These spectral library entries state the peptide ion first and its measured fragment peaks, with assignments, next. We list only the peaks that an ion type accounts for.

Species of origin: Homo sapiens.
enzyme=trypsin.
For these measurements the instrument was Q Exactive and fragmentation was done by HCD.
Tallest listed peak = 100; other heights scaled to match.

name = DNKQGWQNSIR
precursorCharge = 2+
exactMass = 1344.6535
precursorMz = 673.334
mass	Rel. Int.	ion
101.071	5	immonium Q
158.093	5	y1-NH3
175.119	32	y1
230.077	8	b2
243.146	6	int(NK)
340.162	7	b3-H2O
341.144	11	b3-NH3
358.171	9	b3
371.201	4	int(NKQ)
375.234	10	y3
468.220	11	b4-H2O
469.205	15	b4-NH3
485.747	4	y8-H2O(2+)
486.232	16	b4
489.278	14	y4
550.284	5	y9-NH3(2+)
558.799	18	y9(2+)
607.301	5	y10-NH3(2+)
615.820	9	y10(2+)
617.336	19	y5
664.822	17	precursor-NH3(2+)
803.415	16	y6
843.407	7	y7-NH3
860.436	100	y7
971.468	18	y8-NH3
988.494	61	y8
//
Match confidence: 99%